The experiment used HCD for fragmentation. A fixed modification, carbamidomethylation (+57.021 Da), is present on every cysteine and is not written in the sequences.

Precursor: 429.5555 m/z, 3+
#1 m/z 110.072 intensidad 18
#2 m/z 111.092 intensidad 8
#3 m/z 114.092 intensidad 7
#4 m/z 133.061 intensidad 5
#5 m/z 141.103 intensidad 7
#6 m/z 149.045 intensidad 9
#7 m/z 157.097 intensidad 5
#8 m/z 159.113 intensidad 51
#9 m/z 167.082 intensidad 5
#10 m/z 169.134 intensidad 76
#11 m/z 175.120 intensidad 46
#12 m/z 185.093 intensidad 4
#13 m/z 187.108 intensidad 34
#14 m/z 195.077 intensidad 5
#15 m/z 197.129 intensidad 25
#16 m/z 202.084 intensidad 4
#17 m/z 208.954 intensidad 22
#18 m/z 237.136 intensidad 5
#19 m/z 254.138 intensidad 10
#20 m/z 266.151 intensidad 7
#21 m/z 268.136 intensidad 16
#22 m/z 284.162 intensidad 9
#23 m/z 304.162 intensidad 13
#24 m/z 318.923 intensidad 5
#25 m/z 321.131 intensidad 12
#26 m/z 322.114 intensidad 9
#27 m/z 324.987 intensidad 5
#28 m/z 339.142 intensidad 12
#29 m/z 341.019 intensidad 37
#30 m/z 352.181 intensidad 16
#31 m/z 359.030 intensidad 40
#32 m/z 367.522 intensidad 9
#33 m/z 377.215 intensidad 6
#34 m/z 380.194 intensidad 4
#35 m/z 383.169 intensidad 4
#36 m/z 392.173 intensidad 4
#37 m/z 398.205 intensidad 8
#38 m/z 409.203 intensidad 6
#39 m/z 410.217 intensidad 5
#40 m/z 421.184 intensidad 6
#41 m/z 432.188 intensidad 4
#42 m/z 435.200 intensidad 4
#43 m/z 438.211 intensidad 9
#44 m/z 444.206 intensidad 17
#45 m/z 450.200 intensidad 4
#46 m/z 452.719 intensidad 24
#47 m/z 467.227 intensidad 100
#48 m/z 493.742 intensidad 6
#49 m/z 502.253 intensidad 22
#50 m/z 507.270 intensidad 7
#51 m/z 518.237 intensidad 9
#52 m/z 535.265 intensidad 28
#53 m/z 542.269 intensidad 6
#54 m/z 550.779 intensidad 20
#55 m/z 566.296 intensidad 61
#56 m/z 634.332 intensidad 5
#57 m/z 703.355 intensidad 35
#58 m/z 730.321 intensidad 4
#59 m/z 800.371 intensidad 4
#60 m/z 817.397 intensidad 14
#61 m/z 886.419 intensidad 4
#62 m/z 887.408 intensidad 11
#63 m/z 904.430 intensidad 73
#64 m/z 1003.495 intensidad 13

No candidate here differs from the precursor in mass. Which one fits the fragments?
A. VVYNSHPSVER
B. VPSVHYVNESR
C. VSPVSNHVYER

Answer: C

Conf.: firm, 99%
Explained peaks: 467.227 y3, 169.134 int PV-28, 904.430 y7, 566.296 y4, 159.113 a2, 175.120 y1, 703.355 y5, 187.108 b2, 535.265 int PVSNH, 197.129 int PV, 452.719 y7^2, 502.253 y8^2, 550.779 y9^2, 110.072 H immonium, 444.206 y7-17^2, 352.181 y5^2, 817.397 y6, 304.162 y2, 1003.495 y8, 321.131 int SNH-18, 339.142 int SNH, 887.408 y7-17, 438.211 int VSNH, 367.522 y9^3, 284.162 b3, 398.205 int PVSN, 266.151 b3-18, 493.742 y8-17^2, 542.269 y9-17^2, 409.203 y6^2, 157.097 int SP-28, 167.082 int SP-18, 634.332 int PVSNHV, 237.136 int HV, 450.200 y3-17, 185.093 int SP, 886.419 y7-18, 800.371 y6-17, 202.084 int SN